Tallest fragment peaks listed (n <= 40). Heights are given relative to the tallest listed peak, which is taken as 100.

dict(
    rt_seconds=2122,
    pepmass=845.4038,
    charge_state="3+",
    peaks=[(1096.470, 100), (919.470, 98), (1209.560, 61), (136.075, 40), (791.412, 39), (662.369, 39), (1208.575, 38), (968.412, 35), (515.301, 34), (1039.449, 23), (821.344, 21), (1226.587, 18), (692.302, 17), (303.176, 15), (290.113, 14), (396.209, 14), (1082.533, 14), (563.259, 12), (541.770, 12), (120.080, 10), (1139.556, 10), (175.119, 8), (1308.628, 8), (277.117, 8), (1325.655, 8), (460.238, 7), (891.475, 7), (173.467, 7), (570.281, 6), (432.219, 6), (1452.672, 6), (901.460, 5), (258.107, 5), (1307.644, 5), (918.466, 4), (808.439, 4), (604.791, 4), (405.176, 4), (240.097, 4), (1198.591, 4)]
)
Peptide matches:
  (tmt)-EGVFEQYGSVLGAFEEMEQR (firm)
PTMs: a TMT 6/10/11-plex tag on the N-terminus; Chemical formula: C109[13C]4H169N26[15N]O37S; Mass error: -4.0 ppm; Matched intensity: 91%; Bond coverage: 17 of 19; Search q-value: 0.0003; From protein: Xylulose kinase (CTHT_0022560, G0S4E8); Protein positions: 546-565; Taxon: Chaetomium thermophilum
Ions assigned: 120.08 = immonium F | 136.08 = immonium Y | 175.12 = y1 | 240.10 = EQ-H2O internal | 258.11 = EQ internal | 277.12 = FE internal | 303.18 = y2 | 405.18 = FEQ internal | 432.22 = y3 | 515.30 = b3 | 563.26 = y4 | 662.37 = b4 | 692.30 = y5 | 791.41 = b5 | 821.34 = y6 | 891.48 = a6 | 901.46 = b6-H2O | 919.47 = b6 | 968.41 = y7 | 1039.45 = y8 | 1082.53 = b7 | 1096.47 = y9 | 1139.56 = b8 | 1198.59 = a9 | 1208.58 = b9-H2O | 1209.56 = y10 | 1226.59 = b9 | 1307.64 = b10-H2O | 1308.63 = y11 | 1325.66 = b10 | 1452.67 = y13

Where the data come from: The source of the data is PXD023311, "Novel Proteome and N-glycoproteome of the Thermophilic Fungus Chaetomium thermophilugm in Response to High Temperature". The biological material was derived from Thermochaetoides thermophila. Sample details: strain: CGMCC 3.17990; material: mycelium; medium: CCM medium; time: 3 days growth; temperature: 30, 50 and 55 °C mixed in one TMT set; fraction: 11. enzyme=trypsin. Instrument used: Q Exactive Plus. Fragmentation used: HCD.